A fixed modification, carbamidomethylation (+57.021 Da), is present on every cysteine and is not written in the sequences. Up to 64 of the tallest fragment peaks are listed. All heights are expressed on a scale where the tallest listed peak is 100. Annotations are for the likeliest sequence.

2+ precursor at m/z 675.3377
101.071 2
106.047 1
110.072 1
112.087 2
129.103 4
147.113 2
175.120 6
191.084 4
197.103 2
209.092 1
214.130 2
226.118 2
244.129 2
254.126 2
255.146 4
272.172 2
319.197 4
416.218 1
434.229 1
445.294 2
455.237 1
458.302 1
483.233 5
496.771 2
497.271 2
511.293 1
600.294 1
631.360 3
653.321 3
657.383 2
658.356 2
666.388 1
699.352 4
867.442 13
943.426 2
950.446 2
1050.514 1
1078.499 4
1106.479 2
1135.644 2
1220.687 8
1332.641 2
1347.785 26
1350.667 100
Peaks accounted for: 867.442 y9 | 175.120 y1 | 483.233 b5 | 255.146 y2-NH3 | 699.352 y7 | 1078.499 b12 | 950.446 b11 | 101.071 immonium Q | 272.172 y2 | 112.087 immonium R-NH3 | 1050.514 a12 | 455.237 a5 | 434.229 y9++
Suggested sequence: (-17.03)-QTGGRPAGGGQQPR
Probability correct: 0.90
Modifications: cyclisation to pyroglutamate on the N-terminus | Elemental formula: C54H88N22O19 | Monoisotopic mass: 1348.6596 Da | Precursor mass error: +0.9 ppm | Explained intensity: 20% | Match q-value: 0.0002 | Source protein: Membrane protein insertase YidC (yidC1, A0ABY3Z241) | Residues: 319-332 | Observed mass: 1348.661 Da

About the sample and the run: Organism(s): Streptomyces rimosus subsp. rimosus. Recorded for this sample: material: cells. Peptides were generated by digestion with trypsin. Source instrument: Q Exactive HF. Where isotope peaks gave a fragment's charge, it was converted to its singly charged m/z.